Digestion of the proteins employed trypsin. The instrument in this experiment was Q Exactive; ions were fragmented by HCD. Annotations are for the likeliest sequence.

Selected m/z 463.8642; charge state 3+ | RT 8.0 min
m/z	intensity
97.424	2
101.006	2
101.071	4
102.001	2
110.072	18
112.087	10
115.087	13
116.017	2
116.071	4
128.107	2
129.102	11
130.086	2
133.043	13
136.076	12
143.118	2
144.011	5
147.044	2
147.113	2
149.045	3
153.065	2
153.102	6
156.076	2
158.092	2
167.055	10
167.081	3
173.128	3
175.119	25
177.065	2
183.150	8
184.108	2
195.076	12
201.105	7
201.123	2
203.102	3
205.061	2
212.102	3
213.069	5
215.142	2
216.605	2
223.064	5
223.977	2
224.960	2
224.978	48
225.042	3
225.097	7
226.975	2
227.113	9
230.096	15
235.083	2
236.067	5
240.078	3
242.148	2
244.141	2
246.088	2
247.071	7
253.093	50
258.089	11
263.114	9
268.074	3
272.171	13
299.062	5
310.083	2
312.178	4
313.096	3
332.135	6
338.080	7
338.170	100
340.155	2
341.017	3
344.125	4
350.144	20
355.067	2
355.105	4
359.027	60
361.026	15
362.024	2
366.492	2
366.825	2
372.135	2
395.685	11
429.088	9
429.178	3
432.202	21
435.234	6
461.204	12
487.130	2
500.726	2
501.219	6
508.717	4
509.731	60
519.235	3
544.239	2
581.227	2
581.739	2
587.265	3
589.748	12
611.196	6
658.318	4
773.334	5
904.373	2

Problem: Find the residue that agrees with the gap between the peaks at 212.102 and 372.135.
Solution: Taking the difference yields 160.033, in agreement with cysteine (C) with carbamidomethylation, residue mass 160.031.

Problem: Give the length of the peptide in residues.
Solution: It contains 11 residues.

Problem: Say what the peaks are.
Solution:
112.09 Imm-R-NH3
133.04 Imm-C(cam)
158.09 y1-NH3
175.12 y1
184.11 a2
195.08 b2-NH3
212.10 b2
216.61 y3^2
338.17 y5^2
340.16 y8^3
344.13 int. PMD
355.11 b3-NH3
372.14 b3
395.69 y6^2
432.20 y3
461.20 y7^2
500.73 y8-H2O^2
501.22 y8-NH3^2
509.73 y8^2
581.23 y9-NH3^2
589.75 y9^2
773.33 y6-NH3
904.37 y7-NH3

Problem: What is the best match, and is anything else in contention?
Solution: NPC[Carbamidomethyl]PMDSRPC[Carbamidomethyl]R
Probability correct: 99%